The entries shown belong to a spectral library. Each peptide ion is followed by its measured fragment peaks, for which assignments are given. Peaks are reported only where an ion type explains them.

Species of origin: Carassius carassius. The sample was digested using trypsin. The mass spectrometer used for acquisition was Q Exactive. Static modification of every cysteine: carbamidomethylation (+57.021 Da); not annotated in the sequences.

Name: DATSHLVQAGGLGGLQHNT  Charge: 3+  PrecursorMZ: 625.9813
m/z=159.076; h=3; ion=a2
m/z=171.111; h=2; ion=int. GL
m/z=186.088; h=2; ion=y3²⁺
m/z=187.072; h=4; ion=b2
m/z=228.134; h=15; ion=int. VQ
m/z=252.109; h=7; ion=int. HN
m/z=338.182; h=4; ion=int. SHL
m/z=371.166; h=21; ion=y3
m/z=426.714; h=6; ion=b8²⁺
m/z=482.200; h=6; ion=y4-NH3
m/z=493.251; h=15; ion=int. LQHN
m/z=499.226; h=6; ion=y4
m/z=512.208; h=6; ion=b5
m/z=607.287; h=10; ion=b6-H2O
m/z=669.332; h=27; ion=y6
m/z=680.357; h=4; ion=b15-H2O²⁺
m/z=708.339; h=7; ion=y7-H2O
m/z=709.327; h=21; ion=y7-NH3
m/z=724.362; h=40; ion=b7
m/z=726.349; h=93; ion=y7
m/z=852.422; h=8; ion=b8
m/z=953.485; h=8; ion=y10
m/z=1037.498; h=100; ion=b11
Conf.: 0.99

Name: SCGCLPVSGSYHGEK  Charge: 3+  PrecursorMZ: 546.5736
m/z=169.133; h=9; ion=int. PV-CO
m/z=197.128; h=5; ion=int. PV
m/z=218.059; h=16; ion=int. CG
m/z=220.075; h=3; ion=a2
m/z=248.069; h=9; ion=b2
m/z=258.143; h=2; ion=y2-H2O
m/z=287.083; h=1; ion=b3-H2O
m/z=324.127; h=1; ion=int. HGE
m/z=331.142; h=2; ion=int. GCL
m/z=333.177; h=5; ion=y3
m/z=378.089; h=2; ion=int. CGC
m/z=389.178; h=2; ion=y7²⁺
m/z=432.696; h=3; ion=y8²⁺
m/z=465.125; h=3; ion=b4
m/z=470.236; h=10; ion=y4
m/z=487.196; h=2; ion=int. YHGE
m/z=560.194; h=4; ion=b5-H2O
m/z=578.204; h=15; ion=b5
m/z=675.256; h=3; ion=b6
m/z=720.332; h=6; ion=y6
m/z=777.352; h=20; ion=y7
m/z=846.368; h=8; ion=y8-H2O
m/z=864.384; h=90; ion=y8
m/z=963.456; h=17; ion=y9
m/z=1060.506; h=100; ion=y10
Conf.: 0.99

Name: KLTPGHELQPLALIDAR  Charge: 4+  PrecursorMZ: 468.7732
m/z=157.133; h=2; ion=int. LA-CO
m/z=175.119; h=9; ion=y1
m/z=183.149; h=5; ion=int. PL-CO
m/z=185.128; h=2; ion=int. LA
m/z=211.144; h=2; ion=int. PL
m/z=242.149; h=5; ion=int. LQ
m/z=242.186; h=2; ion=b2
m/z=246.156; h=34; ion=y2
m/z=282.180; h=2; ion=int. PLA
m/z=361.181; h=14; ion=y3
m/z=494.269; h=3; ion=b9-NH3²⁺
m/z=534.268; h=2; ion=int. PGHEL
m/z=587.351; h=20; ion=y5
m/z=658.388; h=43; ion=y6
m/z=662.323; h=6; ion=int. PGHELQ
m/z=763.407; h=8; ion=b7
m/z=807.436; h=6; ion=y15-NH3²⁺
m/z=876.488; h=19; ion=b8
m/z=976.558; h=8; ion=a9
m/z=986.528; h=9; ion=b9-H2O
m/z=1004.556; h=100; ion=b9
m/z=1101.599; h=16; ion=b10
m/z=1214.691; h=7; ion=b11
m/z=1285.727; h=14; ion=b12
Conf.: 0.99